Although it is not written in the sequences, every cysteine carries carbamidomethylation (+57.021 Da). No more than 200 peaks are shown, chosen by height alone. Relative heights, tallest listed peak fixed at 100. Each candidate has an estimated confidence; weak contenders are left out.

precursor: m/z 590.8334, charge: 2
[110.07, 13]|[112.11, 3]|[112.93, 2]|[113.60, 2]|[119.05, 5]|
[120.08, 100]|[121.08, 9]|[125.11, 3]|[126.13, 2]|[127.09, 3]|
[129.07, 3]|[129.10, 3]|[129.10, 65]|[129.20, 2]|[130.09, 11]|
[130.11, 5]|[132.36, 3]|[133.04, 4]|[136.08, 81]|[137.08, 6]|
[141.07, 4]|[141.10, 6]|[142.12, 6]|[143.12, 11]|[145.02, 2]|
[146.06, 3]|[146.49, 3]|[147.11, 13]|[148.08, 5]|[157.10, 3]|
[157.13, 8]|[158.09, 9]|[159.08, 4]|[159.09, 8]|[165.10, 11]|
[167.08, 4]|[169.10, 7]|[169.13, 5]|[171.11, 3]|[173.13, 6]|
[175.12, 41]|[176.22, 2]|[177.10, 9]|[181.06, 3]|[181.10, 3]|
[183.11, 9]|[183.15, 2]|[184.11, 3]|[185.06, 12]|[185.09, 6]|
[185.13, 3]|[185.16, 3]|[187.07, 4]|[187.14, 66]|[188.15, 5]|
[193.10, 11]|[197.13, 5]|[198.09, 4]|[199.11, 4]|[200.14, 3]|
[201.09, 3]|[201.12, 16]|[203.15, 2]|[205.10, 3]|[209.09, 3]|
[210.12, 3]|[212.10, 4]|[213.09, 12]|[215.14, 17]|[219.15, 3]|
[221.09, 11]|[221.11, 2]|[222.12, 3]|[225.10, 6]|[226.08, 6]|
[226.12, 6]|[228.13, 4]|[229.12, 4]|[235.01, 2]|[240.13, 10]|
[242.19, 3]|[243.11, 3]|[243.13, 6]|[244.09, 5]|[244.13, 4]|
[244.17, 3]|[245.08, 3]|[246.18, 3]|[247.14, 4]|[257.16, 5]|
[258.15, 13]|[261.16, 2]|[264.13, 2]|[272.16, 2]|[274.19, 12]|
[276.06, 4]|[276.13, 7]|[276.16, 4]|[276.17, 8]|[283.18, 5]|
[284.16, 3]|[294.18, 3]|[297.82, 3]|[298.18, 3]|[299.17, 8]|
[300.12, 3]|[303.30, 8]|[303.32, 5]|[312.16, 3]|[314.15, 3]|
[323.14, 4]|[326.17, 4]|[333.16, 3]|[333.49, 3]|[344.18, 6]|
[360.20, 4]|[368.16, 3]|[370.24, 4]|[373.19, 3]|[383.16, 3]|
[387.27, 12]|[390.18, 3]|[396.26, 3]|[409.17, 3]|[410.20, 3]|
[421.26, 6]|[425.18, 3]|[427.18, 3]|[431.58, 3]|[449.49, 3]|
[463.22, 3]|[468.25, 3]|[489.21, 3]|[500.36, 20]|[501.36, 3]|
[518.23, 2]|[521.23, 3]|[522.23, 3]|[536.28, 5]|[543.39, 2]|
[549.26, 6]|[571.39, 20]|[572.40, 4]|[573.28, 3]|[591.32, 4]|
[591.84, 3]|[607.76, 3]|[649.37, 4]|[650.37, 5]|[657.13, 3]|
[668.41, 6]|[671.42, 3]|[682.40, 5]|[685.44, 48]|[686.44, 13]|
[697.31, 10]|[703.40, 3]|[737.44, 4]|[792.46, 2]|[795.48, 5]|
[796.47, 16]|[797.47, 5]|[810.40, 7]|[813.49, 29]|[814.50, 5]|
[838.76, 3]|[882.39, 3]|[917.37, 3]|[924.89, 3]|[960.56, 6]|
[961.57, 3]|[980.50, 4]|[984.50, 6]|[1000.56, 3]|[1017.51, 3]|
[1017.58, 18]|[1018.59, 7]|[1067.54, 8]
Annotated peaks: 120.08 = imm F; 121.08 = imm F 13C; 136.08 = imm Y; 137.08 = imm Y 13C; 157.13 = int. AI-CO; 158.09 = y1-NH3; 175.12 = y1; 177.10 = int. GF-CO; 185.13 = int. AI; 193.10 = a2; 205.10 = int. GF; 221.09 = b2; 243.11 = int. QN; 257.16 = y2-NH3; 274.19 = y2; 276.13 = int. FQ; 299.17 = int. NAI; 314.15 = int. QNA; 333.16 = int. GFQ; 368.16 = b3; 370.24 = y3-NH3; 387.27 = y3; 390.18 = int. FQN; 500.36 = y4; 501.36 = y4 13C; 571.39 = y5; 572.40 = y5 13C; 668.41 = y6-NH3; 685.44 = y6; 686.44 = y6 13C; 796.47 = y7-NH3; 797.47 = y7-NH3 13C; 813.49 = y7; 814.50 = y7 13C; 960.56 = y8; 961.57 = y8 13C; 1000.56 = y9-NH3; 1017.58 = y9; 1018.59 = y9 13C
Proposed peptide: YGFQNAILVR (confidence 45%); or YGFQNALIVR (confidence 45%)
Observed mass: 1179.652 Da

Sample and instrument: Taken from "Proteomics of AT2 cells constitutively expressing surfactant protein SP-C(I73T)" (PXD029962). The sample material stems from Mus musculus. The enzyme used for digestion was trypsin. Fragmentation: HCD; instrument: Q Exactive HF.